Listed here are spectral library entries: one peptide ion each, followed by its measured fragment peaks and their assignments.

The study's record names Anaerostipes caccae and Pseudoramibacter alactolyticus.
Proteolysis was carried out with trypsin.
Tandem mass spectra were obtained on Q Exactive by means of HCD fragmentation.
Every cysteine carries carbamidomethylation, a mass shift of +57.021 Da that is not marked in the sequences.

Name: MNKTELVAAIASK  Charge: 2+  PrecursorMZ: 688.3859
104.053 38 immonium M
110.072 5
129.102 100 y1-H2O
130.087 10 y1-NH3
147.113 20 y1
185.128 7 internal-AI
198.125 5
201.070 11
209.094 6
216.135 10 y2-H2O
226.119 25
229.064 7 b2-NH3
231.097 4 internal-TE
234.145 40 y2
243.146 22 internal-NK
246.091 16 b2
305.182 43 y3
339.150 5
344.184 6 internal-TEL
356.173 6 b3-H2O
357.159 14 b3-NH3
374.188 12 b3
396.168 4
413.193 5
418.267 18 y4
426.267 4
457.218 8 b4-H2O
458.205 4 b4-NH3
475.237 18 b4
484.278 5
489.307 15 y5
557.335 7 y11-NH3^2
560.340 36 y6
565.842 25 y11^2
567.317 5
585.322 9
597.362 4
604.275 7 b5
605.337 4
614.348 5 y12-NH3^2
622.861 11 y12^2
628.349 8
659.409 20 y7
670.863 5
679.372 10 prec-H2O^2
679.875 15 prec-NH3^2
698.410 5
713.414 5
717.351 4 b6
772.490 26 y8
803.364 4
816.419 8 b7
826.498 5
859.435 4
887.462 5 b8
897.527 4
901.536 41 y9
941.456 4
958.502 12 b9
984.553 8 y10-H2O
1002.583 71 y10
1071.566 5 b10
1130.667 10 y11
1244.692 7
How sure: very high, 99%